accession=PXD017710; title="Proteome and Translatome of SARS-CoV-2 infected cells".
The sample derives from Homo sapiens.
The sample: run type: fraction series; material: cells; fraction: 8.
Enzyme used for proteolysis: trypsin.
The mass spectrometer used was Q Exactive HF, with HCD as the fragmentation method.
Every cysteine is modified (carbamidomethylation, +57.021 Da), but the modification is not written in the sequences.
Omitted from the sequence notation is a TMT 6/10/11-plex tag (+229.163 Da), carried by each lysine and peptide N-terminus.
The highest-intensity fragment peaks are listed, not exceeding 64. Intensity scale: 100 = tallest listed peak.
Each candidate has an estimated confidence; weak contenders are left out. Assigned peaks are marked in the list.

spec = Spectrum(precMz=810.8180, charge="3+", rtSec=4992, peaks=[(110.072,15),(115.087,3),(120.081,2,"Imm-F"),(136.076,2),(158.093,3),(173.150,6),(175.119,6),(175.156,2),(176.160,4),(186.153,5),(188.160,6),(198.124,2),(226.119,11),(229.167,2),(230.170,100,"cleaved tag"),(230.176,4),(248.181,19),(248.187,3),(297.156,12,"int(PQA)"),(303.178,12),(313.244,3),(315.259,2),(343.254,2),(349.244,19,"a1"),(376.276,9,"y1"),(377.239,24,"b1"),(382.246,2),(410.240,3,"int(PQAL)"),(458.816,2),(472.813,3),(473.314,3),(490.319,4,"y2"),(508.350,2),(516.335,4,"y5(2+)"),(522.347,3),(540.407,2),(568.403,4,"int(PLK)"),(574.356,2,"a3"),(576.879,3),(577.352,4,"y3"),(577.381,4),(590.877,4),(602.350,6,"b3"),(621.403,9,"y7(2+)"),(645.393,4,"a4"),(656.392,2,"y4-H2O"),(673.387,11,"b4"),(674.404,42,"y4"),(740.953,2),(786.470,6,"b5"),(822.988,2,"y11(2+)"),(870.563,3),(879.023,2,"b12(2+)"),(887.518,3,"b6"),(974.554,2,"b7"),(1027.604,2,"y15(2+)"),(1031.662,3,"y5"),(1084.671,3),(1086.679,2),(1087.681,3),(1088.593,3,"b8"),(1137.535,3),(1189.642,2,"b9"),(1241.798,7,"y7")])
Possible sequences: {"FPQALTSNTPLKPSNK": 0.99}
Mods: only the fixed ones
Elemental formula: C102[13C]12H187N24[15N]3O30
Calculated monoisotopic mass: 2429.4251 Da
Error: +2.9 ppm
Cleavages seen: 13 of 15
From protein: Inner nuclear membrane protein Man1 (LEMD3, Q9Y2U8)
Position in protein: 875-890
Neutral mass: 2429.432 Da
Residues the ladder does not order: P2-Q3, P10-L11